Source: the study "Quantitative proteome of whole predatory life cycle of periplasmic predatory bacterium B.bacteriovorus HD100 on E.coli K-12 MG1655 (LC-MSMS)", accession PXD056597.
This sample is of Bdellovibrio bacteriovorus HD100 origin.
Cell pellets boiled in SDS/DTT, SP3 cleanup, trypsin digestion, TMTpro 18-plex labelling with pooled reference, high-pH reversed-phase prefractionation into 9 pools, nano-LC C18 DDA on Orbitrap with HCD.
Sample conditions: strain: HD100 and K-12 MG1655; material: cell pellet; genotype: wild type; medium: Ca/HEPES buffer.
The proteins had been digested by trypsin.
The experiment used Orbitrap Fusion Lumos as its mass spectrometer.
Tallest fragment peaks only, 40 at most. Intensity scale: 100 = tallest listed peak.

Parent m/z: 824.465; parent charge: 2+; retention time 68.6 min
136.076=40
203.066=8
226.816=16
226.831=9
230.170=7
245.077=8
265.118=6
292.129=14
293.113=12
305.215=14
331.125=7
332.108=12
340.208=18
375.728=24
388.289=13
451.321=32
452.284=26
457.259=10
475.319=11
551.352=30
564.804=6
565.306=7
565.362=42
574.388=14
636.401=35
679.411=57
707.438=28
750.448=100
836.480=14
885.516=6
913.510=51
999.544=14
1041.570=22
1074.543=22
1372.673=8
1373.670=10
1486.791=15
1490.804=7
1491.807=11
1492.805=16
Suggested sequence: [TMTpro]-GLVPESSISELGR
Match confidence: 0.60
Assignments:
305.22	tag ion
475.32	b2
574.39	b3
1074.54	y10
Probably mixed in: [TMTpro]-FVQAYQSDEVYEAANK[TMTpro], charge 3, m/z 824.10; its peaks: y1 451.32, b2 551.35, y2 565.36, y3 636.40, b3 679.41, y4 707.44, b4 750.45, y5 836.48, b5 913.51, y6 999.54, b6 1041.57, b9 1372.67